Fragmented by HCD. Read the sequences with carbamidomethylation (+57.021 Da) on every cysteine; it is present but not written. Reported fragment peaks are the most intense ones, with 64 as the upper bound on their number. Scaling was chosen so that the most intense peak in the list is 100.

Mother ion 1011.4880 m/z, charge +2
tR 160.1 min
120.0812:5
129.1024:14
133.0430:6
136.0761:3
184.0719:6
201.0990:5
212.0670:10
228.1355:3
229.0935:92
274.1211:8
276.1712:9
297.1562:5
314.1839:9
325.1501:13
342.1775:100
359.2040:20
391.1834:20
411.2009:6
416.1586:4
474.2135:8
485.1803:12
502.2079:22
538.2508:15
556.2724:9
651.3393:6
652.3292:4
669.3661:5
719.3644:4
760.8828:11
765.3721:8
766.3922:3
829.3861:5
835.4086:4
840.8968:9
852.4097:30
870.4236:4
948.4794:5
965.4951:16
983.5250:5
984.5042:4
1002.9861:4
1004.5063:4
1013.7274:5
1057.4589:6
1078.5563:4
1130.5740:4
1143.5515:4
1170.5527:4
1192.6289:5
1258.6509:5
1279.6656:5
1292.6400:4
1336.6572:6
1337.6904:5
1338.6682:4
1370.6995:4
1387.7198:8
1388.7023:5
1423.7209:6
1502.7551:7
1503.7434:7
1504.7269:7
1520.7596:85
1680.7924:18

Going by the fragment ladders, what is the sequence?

Precursor neutral mass is 2020.961 Da (m/z 1011.4880, charge state 2+).

y series, C-terminal end first, starting from the mass of water plus a proton (19.018):
y? 391.1834: +372.1656 = perhaps W + W
y? 538.2508: +147.0674 = F
y? 651.3393: +113.0885 = L/I
y? 765.3721: +114.0328 = N
y? 852.4097: +87.0376 = S
y? 965.4951: +113.0854 = L/I
y? 1192.6289: +227.1338 = perhaps A + R, or L/I + N, or Q + V (order unknown)
y? 1279.6656: +87.0367 = S
y? 1423.7209: +144.0553 = perhaps G + S (order unknown)
y? 1520.7596: +97.0387 = P
y? 1680.7924: +160.0328 = C(+57.02)
Intact peptide (MH+) less the final y ion: 341.18 = an unresolved gap

b ions: N-terminus first, starting mass one proton (1.007):
b2 229.0935: +228.0862 = perhaps M + P, or N + N (order unknown)
b3 342.1775: +113.0840 = L/I
b4 502.2079: +160.0304 = C(+57.02)
b? 1057.4589: +555.2510 = an unresolved gap
b? 1170.5527: +113.0938 = L/I

Result: (228.0862 Da)LCP(144.0553 Da)S(227.1338 Da)LSNLF(372.1656 Da), incomplete where a mass is shown. L stands for leucine or isoleucine, which have the same mass.

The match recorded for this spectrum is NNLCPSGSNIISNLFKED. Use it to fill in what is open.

- NN: calculated 228.086, observed 228.0862
- SG: calculated 144.053, observed 144.0553
- NI: calculated 227.127, observed 227.1338
- KED: calculated 372.164, observed 372.1656
Peptide mass: 2020.952 Da (calculated).

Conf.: almost certain
Explained peaks:
m/z 120.0812: immonium F
m/z 133.0430: immonium C(cam)
m/z 201.0990: a2
m/z 212.0670: b2-17
m/z 228.1355: int. NL
m/z 229.0935: b2
m/z 274.1211: int. LC
m/z 276.1712: int. FK
m/z 314.1839: a3
m/z 325.1501: b3-17
m/z 342.1775: b3
m/z 391.1834: y3
m/z 474.2135: a4
m/z 485.1803: b4-17
m/z 502.2079: b4
m/z 538.2508: y4
m/z 556.2724: int. PSGSNI
m/z 651.3393: y5
m/z 760.8828: y14^2
m/z 765.3721: y6
m/z 840.8968: y15^2
m/z 852.4097: y7
m/z 948.4794: y8-17
m/z 965.4951: y8
m/z 1057.4589: b10
m/z 1170.5527: b11
m/z 1192.6289: y10
m/z 1279.6656: y11
m/z 1336.6572: y12
m/z 1423.7209: y13
m/z 1502.7551: y14-18
m/z 1503.7434: y14-17
m/z 1520.7596: y14
m/z 1680.7924: y15